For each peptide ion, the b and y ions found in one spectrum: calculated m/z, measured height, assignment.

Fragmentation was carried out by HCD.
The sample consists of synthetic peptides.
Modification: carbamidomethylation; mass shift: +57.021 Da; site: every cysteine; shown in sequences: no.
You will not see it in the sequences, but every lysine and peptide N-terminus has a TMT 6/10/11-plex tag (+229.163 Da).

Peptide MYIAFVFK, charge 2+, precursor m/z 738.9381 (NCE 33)
361.211|930 <b1>
376.276|660 <y1>
523.344|780 <y2>
524.274|1000 <b2>
622.413|550 <y3>
637.358|910 <b3>
708.395|740 <b4>
769.481|670 <y4>
840.518|980 <y5>
855.464|540 <b5>
953.602|400 <y6>
954.532|490 <b6>
1101.600|120 <b7>
1116.666|400 <y7>

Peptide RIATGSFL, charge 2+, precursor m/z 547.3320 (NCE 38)
132.102|450 <y1>
279.170|640 <y2>
336.224|100 <b4++>
364.734|190 <b5++>
366.202|20 <y3>
386.271|210 <b1>
408.250|1000 <b6++>
481.785|620 <b7++>
499.355|30 <b2>
570.393|60 <b3>
671.440|60 <b4>
728.462|150 <b5>
815.494|560 <b6>
962.562|110 <b7>

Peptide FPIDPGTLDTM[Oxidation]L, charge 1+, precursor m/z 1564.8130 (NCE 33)
377.239|280 <b1>
474.291|40 <b2>
587.375|100 <b3>
702.402|1000 <b4>
856.477|20 <b6>
863.418|80 <y8>
957.524|40 <b7>
978.445|10 <y9>
1070.608|30 <b8>
1185.635|80 <b9>
1188.582|20 <y11>
1286.683|20 <b10>

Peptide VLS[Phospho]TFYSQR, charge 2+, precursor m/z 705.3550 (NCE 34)
175.119|740 <y1>
303.178|120 <y2>
329.239|1000 <b1>
390.210|240 <y3>
442.323|380 <b2>
553.273|220 <y4>
700.341|110 <y5>
801.389|260 <y6>
857.437|40 <b5>

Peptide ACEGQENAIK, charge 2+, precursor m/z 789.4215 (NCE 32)
301.207|340 <b1>
376.276|1000 <y1>
461.238|140 <b2>
489.360|310 <y2>
560.397|310 <y3>
590.281|450 <b3>
647.302|160 <b4>
674.440|260 <y4>
775.361|200 <b5>
904.403|300 <b6>
988.562|470 <y7>
1018.446|310 <b7>
1089.483|420 <b8>
1202.567|480 <b9>
1277.636|330 <y9>

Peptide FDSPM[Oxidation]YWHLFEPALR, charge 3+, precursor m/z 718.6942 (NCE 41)
175.119|530 <y1>
288.203|50 <y2>
359.240|20 <y3>
377.239|130 <b1>
456.293|1000 <y4>
491.777|80 <y8++>
492.266|630 <b2>
579.298|690 <b3>
585.336|120 <y5>
655.297|40 <b8++>
676.350|60 <b4>
732.404|520 <y6>
788.392|20 <y12++>
823.386|210 <b5>
845.488|430 <y7>
982.547|230 <y8>
986.449|90 <b6>
1168.626|40 <y9>
1172.528|20 <b7>
1331.690|10 <y10>